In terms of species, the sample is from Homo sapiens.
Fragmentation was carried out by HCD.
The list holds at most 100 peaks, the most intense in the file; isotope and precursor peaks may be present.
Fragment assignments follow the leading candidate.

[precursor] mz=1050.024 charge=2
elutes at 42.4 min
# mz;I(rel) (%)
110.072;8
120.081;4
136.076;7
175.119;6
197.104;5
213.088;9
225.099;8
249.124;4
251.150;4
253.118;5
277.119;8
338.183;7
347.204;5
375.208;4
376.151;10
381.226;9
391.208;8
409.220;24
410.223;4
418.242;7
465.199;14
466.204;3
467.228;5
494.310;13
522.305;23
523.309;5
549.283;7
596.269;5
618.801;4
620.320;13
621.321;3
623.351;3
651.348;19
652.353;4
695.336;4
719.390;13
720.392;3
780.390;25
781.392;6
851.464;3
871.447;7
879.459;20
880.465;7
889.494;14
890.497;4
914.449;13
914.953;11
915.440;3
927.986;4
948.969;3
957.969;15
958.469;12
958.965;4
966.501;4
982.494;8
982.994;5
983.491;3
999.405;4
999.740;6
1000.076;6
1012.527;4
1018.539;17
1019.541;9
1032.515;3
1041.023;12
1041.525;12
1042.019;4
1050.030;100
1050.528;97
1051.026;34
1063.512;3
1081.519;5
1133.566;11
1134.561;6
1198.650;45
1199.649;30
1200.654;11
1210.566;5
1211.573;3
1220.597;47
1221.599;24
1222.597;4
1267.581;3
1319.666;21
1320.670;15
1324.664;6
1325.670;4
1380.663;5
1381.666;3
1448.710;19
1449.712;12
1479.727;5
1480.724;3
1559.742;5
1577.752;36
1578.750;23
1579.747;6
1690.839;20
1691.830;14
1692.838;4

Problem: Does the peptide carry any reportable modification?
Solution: No modifications to list.

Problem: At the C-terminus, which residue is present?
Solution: R, that is, arginine.

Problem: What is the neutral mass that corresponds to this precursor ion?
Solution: The m/z less the proton mass (1.00728), all multiplied by 2, is 2098.033 Da.

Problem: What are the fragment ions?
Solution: 175.119 (y1), 347.204 (y3), 418.242 (y4), 549.283 (y5), 620.320 (y6), 719.390 (y7), 889.494 (y9), 1018.539 (y10), 1133.566 (y11), 1220.597 (y12), 1319.666 (y13), 1448.710 (y14), 1577.752 (y15), 1690.839 (y16), 914.449 (y17++), 957.969 (y18++), 409.220 (b4), 522.305 (b5), 651.348 (b6), 780.390 (b7), 879.459 (b8), 966.501 (b9), 1081.519 (b10), 1210.566 (b11), 1267.581 (b12), 1380.663 (b13), 1479.727 (b14), 1559.742 (y15-H2O), 948.969 (y18-H2O++), 391.208 (b4-H2O), 1063.512 (b10-H2O), 381.226 (a4), 494.310 (a5), 623.351 (a6), 851.464 (a8), 1041.023 (prec-H2O++), 1050.030 (prec++), 197.104 (int SH-CO), 225.099 (int SH), 251.150 (int HL), 338.183 (int ISH), 467.228 (int SHLE), 110.072 (imm. H), 410.223 (b4 13C), 523.309 (b5 13C), 621.321 (y6 13C), 652.353 (b6 13C), 720.392 (y7 13C), 781.392 (b7 13C), 880.465 (b8 13C), 890.497 (y9 13C), 914.953 (y17++ 13C), 958.469 (y18++ 13C), 958.965 (y18++ 13C2), 1019.541 (y10 13C), 1041.525 (prec-H2O++ 13C), 1042.019 (prec-H2O++ 13C2), 1050.528 (prec++ 13C), 1051.026 (prec++ 13C2), 1134.561 (y11 13C), 1211.573 (b11 13C), 1221.599 (y12 13C), 1222.597 (y12 13C2), 1320.670 (y13 13C), 1381.666 (b13 13C), 1449.712 (y14 13C), 1480.724 (b14 13C), 1578.750 (y15 13C), 1579.747 (y15 13C2), 1691.830 (y16 13C), 1692.838 (y16 13C2)

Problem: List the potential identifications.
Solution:
* AISHLEEVSDEGIVAMATAR [99%]